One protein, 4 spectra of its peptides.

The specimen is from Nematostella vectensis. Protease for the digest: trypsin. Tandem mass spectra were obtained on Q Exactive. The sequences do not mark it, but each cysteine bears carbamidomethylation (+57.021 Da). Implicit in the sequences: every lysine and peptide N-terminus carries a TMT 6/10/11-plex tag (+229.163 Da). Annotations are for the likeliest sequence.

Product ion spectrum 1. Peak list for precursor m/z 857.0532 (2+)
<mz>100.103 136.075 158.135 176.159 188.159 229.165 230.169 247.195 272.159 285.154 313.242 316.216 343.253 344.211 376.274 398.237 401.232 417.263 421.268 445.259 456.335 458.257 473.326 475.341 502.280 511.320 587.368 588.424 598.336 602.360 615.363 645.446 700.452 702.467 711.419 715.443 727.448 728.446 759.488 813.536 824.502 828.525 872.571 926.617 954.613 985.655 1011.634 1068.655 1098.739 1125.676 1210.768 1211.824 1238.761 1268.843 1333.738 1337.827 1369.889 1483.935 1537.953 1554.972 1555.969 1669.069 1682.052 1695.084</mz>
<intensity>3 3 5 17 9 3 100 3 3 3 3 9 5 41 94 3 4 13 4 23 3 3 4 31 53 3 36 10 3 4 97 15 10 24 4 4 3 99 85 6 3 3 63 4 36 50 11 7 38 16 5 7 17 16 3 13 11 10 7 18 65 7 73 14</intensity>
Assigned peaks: 376.274 is y1, 475.341 is y2, 588.424 is y3, 645.446 is y4, 702.467 is y5, 759.488 is y6, 872.571 is y7, 985.655 is y8, 1098.739 is y9, 1211.824 is y10, 1268.843 is y11, 1369.889 is y12, 344.211 is b1, 445.259 is b2, 502.280 is b3, 615.363 is b4, 728.446 is b5, 954.613 is b7, 1011.634 is b8, 1068.655 is b9, 1125.676 is b10, 1238.761 is b11, 1337.827 is b12, 598.336 is b4-NH3, 711.419 is b5-NH3, 824.502 is b6-NH3, 316.216 is a1, 417.263 is a2, 587.368 is a4, 700.452 is a5, 926.617 is a7, 1210.768 is a11, 272.159 is int(TGI), 285.154 is int(LGGG), 230.169 is cleaved tag
Match: NTGIIILGGGLVK (firm)

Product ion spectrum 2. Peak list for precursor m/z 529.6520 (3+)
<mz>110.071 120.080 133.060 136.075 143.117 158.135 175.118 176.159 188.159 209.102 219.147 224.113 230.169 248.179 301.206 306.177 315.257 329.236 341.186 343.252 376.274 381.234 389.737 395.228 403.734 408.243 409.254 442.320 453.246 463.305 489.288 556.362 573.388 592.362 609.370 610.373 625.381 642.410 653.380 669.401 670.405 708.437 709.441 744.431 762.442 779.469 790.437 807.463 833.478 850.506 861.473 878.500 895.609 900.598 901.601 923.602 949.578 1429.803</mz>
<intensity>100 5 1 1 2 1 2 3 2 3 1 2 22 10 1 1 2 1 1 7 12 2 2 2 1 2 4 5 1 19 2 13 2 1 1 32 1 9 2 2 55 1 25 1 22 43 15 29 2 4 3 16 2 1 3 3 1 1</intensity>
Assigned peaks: 376.274 is y1, 463.305 is y2, 610.373 is y3, 709.441 is y4, 343.252 is b1, 442.320 is b2, 556.362 is b3, 670.405 is b4, 807.463 is b5, 878.500 is b6, 489.288 is b7^2, 592.362 is y3-H2O, 653.380 is b4-NH3, 790.437 is b5-NH3, 395.228 is b5-H2O^2, 861.473 is b6-NH3, 315.257 is a1, 642.410 is a4, 779.469 is a5, 850.506 is a6, 209.102 is int(HA), 110.071 is imm(H), 120.080 is imm(F), 230.169 is cleaved tag
Match: LVNNHAVFSK (firm)

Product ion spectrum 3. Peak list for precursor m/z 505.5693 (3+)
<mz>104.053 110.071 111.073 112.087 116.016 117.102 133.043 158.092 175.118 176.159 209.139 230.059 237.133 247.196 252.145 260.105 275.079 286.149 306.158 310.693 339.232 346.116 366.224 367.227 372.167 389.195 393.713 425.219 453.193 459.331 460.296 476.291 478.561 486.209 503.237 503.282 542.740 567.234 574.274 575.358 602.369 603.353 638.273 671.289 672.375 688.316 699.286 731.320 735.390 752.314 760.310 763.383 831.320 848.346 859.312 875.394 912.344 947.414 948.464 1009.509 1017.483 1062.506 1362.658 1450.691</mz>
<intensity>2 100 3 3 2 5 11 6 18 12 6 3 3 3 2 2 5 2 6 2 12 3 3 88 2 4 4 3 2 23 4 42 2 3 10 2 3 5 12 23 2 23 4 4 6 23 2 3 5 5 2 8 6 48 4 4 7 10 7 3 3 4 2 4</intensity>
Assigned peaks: 175.118 is y1, 306.158 is y2, 453.193 is y3, 567.234 is y4, 638.273 is y5, 752.314 is y6, 912.344 is y7, 367.227 is b1, 603.353 is b3, 763.383 is b4, 948.464 is b6, 1062.506 is b7, 158.092 is y1-NH3, 389.195 is y3-CH4SO, 503.237 is y4-CH4SO, 574.274 is y5-CH4SO, 688.316 is y6-CH4SO, 848.346 is y7-CH4SO, 947.414 is y8-CH4SO, 339.232 is a1, 476.291 is a2, 575.358 is a3, 735.390 is a4, 209.139 is int(HV-CO), 237.133 is int(HV), 260.105 is int(VC), 275.079 is int(CN), 346.116 is int(CNA), 104.053 is imm(M), 110.071 is imm(H), 112.087 is imm(R-NH3), 133.043 is imm(C(cam)), 111.073 is imm(H) 13C
Match: HHVCNANM(ox)MR (good) / HHVCNANMM(ox)R (speculative)

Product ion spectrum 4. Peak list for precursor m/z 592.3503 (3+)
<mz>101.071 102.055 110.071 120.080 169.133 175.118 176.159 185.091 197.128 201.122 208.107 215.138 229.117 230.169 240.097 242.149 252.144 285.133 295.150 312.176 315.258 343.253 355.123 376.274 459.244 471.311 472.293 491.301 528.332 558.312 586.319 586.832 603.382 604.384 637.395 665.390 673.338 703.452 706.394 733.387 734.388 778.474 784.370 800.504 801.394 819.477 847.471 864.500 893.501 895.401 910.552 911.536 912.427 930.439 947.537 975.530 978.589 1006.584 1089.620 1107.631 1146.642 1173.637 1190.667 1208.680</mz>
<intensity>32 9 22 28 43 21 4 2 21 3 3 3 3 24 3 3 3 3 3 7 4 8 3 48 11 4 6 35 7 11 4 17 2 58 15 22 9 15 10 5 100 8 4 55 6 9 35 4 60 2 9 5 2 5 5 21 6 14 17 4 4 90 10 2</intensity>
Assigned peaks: 376.274 is y1, 491.301 is y2, 604.384 is y3, 703.452 is y4, 800.504 is y5, 343.253 is b1, 472.293 is b2, 734.388 is b4, 847.471 is b5, 975.530 is b6, 910.552 is y6-H2O, 911.536 is y6-NH3, 315.258 is a1, 706.394 is a4, 819.477 is a5, 947.537 is a6, 169.133 is int(PV-CO), 197.128 is int(PV), 201.122 is int(LD-CO), 229.117 is int(LD), 242.149 is int(IQ), 101.071 is imm(Q), 102.055 is imm(E), 120.080 is imm(F), 230.169 is cleaved tag
Match: LEDFIQPVLDK (firm)

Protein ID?
deoxyhypusine synthase (NEMVEDRAFT_v1g172583, A7SNR4).

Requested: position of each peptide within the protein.
LEDFIQPVLDK (179-189), LVNNHAVFSK (265-274), NTGIIILGGGLVK (275-287), HHVCNANMMR (288-297).

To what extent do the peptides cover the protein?
12% of the protein: 44 of 366 residues.